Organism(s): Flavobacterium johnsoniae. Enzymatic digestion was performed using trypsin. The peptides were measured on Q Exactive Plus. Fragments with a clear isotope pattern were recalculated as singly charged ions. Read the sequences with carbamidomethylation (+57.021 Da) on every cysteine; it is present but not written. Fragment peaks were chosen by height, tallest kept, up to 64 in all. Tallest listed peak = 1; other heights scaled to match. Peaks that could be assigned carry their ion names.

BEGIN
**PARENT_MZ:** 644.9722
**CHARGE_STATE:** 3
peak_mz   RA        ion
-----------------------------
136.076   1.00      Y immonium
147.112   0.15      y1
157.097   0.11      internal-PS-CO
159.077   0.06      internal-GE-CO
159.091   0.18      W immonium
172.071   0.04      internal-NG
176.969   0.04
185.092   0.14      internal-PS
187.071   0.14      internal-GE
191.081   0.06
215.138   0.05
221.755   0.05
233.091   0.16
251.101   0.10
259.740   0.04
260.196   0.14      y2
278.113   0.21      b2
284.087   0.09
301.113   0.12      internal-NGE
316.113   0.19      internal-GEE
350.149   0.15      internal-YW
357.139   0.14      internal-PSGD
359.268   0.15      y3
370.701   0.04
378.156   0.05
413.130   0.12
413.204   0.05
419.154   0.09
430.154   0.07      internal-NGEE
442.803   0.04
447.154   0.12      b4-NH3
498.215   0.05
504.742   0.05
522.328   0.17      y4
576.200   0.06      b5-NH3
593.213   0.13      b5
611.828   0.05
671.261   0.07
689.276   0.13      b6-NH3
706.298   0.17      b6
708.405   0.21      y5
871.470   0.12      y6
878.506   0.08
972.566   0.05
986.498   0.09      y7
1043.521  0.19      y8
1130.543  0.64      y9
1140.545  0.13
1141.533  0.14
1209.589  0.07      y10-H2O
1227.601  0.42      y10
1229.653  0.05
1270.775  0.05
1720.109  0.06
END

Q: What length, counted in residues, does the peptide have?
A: It has 16 residues.

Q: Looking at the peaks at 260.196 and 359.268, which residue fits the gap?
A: Gap of 99.072 observed, consistent with residue mass 99.068 for valine (V).

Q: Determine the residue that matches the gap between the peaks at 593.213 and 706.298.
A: They sit 113.085 apart, and that matches leucine or isoleucine (L/I) (residue mass 113.084).

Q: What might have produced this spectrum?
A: YNGEELPSGDYWYVLK
Estimated probability: 99%